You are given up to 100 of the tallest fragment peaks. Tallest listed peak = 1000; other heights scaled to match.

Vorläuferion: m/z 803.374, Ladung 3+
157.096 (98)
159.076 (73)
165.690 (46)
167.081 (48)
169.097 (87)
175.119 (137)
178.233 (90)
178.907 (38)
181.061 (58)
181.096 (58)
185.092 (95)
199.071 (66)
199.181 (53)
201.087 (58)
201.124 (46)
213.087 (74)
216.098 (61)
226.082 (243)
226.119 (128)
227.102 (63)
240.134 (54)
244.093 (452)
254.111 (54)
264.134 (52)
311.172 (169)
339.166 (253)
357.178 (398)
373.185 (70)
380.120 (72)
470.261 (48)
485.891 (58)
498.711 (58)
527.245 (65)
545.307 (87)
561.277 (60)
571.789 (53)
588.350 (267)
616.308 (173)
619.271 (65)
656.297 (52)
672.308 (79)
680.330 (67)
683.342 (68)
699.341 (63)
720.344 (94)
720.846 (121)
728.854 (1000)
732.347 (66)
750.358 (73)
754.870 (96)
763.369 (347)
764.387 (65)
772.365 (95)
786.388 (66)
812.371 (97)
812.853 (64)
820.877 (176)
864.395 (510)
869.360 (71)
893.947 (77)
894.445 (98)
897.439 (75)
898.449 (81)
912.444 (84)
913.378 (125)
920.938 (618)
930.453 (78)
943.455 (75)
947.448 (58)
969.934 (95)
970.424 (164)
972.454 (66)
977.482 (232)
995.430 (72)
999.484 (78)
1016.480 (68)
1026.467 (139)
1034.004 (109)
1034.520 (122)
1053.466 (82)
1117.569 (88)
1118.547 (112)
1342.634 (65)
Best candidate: ENLLLSDS(+79.97)PPC(+57.02)RENDAIQTR (0.99)
Modifications: phosphorylation on S8 and carbamidomethylation on C11 | Bond coverage: 8 of 19 | Protein's organism: Mus musculus | Measured neutral mass: 2407.100 Da
Assignments: 175.119 is y1, 588.350 is y5, 680.330 is y11++, 728.854 is y12++, 913.378 is y15++, 969.934 is y16++, 1026.467 is y17++, 244.093 is b2, 357.178 is b3, 470.261 is b4, 1342.634 is y11-NH3, 720.344 is y12-NH3++, 763.369 is y13-H3PO4++, 820.877 is y14-H3PO4++, 864.395 is y15-H3PO4++, 920.938 is y16-H3PO4++, 977.482 is y17-H3PO4++, 226.082 is b2-H2O, 339.166 is b3-H2O, 216.098 is a2, 201.124 is internal LS, 720.846 is y12-NH3++ isotope

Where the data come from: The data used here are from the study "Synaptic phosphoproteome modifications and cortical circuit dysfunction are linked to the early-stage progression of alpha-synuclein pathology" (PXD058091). Organism(s): Mus musculus. Sample details: strain: C57; material: sensorimotor cortex homogenate; treatment: monomeric alpha-synuclein (control); time: 3 months post-injection; extract: phosphopeptide enrichment (PolyMAC). The enzyme used for digestion was trypsin. These are HCD spectra acquired on Orbitrap Fusion Lumos.